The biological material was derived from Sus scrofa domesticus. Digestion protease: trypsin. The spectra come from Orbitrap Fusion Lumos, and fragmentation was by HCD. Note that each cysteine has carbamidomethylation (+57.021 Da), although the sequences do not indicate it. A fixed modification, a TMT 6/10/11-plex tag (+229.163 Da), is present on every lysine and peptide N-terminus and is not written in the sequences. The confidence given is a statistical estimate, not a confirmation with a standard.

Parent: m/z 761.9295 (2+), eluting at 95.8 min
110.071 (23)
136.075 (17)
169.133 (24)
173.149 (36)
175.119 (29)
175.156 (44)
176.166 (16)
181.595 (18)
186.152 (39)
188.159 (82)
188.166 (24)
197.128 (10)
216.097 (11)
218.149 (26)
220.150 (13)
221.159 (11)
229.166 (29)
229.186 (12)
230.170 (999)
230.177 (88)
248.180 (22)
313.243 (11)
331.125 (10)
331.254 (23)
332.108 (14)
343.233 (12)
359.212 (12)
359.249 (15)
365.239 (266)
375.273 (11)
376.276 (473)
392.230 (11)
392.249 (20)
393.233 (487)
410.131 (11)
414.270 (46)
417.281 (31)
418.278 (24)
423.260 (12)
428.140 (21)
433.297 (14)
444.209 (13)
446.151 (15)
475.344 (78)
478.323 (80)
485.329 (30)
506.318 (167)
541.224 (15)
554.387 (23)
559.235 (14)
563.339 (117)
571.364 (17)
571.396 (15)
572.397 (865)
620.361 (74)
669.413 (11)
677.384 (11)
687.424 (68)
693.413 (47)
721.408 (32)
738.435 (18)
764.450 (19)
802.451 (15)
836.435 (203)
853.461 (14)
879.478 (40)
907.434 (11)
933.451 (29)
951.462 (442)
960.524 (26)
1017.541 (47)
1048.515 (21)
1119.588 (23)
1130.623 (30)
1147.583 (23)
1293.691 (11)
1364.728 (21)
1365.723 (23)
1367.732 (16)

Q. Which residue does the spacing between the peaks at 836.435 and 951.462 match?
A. It works out to 115.027, which fits aspartate (D) (residue mass 115.027).

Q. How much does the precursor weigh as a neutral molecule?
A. (m/z − 1.00728) × 2 = 1521.844 Da.

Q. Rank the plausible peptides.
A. YLGGTDDPVK (0.99)

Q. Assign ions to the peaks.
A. 136.075: immonium Y, 169.133: int. PV-CO, 197.128: int. PV, 216.097: int. GGT, 230.170: tag ion, 331.125: int. GGTD, 332.108: int. TDD, 359.249: y(1)-NH3, 365.239: a(1), 376.276: y(1), 393.233: b(1), 475.344: y(2), 478.323: a(2), 506.318: b(2), 554.387: y(3)-H2O, 563.339: b(3), 572.397: y(3), 620.361: b(4), 669.413: y(4)-H2O, 687.424: y(4), 693.413: a(5), 721.408: b(5), 802.451: y(5), 836.435: b(6), 933.451: b(7)-H2O, 951.462: b(7), 960.524: y(7), 1017.541: y(8), 1048.515: b(8), 1119.588: a(9), 1130.623: y(9), 1147.583: b(9)